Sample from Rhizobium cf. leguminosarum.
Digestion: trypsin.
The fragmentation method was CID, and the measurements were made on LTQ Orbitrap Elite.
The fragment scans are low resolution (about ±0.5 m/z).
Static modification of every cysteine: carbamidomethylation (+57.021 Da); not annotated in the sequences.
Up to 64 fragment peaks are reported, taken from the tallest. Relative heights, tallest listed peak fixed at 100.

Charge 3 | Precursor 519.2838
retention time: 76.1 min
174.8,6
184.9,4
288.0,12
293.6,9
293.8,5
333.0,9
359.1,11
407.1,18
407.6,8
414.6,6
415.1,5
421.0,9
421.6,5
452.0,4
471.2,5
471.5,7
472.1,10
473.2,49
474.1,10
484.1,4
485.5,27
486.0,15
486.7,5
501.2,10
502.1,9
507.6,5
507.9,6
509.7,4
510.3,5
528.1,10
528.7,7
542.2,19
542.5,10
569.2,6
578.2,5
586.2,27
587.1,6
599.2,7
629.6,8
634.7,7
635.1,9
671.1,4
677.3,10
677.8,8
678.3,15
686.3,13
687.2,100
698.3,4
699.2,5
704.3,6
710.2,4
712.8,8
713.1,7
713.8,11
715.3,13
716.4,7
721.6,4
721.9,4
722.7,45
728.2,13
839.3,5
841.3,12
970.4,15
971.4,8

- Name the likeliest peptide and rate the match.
  MAAHFLGLELNAIR (0.99)

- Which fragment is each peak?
  b2-H2O at 184.9, y2 at 288.0, y5++ at 293.6, y3 at 359.1, y7++ at 414.6, b8++ at 421.0, y4 at 473.2, y4 iso1 at 474.1, b9++ at 485.5, b10++ at 542.2, y5-NH3 at 569.2, y5 at 586.2, y5 iso1 at 587.1, b11++ at 599.2, b12++ at 635.1, b6 at 671.1, y12++ at 677.3, y6-NH3 at 698.3, b7-H2O at 710.2, y13++ at 712.8, y6 at 715.3, y6 iso1 at 716.4, b7 at 728.2, b8 at 841.3, b9 at 970.4, b9 iso1 at 971.4